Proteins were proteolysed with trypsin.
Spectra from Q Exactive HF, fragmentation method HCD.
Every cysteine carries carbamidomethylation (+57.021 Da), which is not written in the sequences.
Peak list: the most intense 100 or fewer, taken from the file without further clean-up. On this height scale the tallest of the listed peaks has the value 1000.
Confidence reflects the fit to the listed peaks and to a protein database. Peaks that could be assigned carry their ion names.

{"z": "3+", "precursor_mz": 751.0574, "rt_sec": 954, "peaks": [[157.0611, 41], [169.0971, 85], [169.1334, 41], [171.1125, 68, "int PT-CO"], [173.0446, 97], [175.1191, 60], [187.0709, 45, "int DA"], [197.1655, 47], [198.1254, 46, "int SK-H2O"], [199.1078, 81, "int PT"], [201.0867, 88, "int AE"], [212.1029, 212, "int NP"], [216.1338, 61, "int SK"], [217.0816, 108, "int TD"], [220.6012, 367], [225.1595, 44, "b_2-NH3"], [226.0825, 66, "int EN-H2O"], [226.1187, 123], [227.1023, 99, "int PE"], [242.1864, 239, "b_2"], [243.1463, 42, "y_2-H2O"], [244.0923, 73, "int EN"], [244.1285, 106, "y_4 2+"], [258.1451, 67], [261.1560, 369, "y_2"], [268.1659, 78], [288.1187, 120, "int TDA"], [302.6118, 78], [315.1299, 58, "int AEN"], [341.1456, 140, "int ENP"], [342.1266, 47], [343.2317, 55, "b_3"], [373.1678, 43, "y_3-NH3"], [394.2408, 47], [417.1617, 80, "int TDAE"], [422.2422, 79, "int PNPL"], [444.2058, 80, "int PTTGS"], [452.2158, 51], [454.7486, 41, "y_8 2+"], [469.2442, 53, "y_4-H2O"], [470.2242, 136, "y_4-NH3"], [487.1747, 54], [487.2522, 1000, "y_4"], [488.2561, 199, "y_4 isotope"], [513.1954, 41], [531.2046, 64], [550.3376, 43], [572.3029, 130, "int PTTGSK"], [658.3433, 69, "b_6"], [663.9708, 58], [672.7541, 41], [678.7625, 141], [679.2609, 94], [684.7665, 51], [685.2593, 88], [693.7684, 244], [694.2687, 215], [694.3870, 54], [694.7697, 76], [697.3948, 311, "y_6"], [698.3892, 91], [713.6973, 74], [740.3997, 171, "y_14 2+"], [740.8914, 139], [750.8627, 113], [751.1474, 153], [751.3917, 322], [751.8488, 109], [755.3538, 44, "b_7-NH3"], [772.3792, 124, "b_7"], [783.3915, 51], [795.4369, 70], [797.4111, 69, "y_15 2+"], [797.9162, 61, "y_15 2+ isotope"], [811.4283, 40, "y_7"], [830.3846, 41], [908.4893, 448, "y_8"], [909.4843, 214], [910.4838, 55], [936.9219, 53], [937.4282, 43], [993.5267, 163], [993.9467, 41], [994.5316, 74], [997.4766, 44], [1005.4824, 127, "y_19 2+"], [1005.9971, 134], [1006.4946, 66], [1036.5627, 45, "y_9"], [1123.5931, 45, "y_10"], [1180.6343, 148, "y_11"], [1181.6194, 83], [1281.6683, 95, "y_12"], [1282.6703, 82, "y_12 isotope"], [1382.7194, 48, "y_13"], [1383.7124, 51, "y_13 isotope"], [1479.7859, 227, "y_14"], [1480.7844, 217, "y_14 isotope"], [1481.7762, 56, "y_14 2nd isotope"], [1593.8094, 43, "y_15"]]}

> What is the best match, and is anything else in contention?
1. IKTDAENPTTGSKPNPLPENK: confident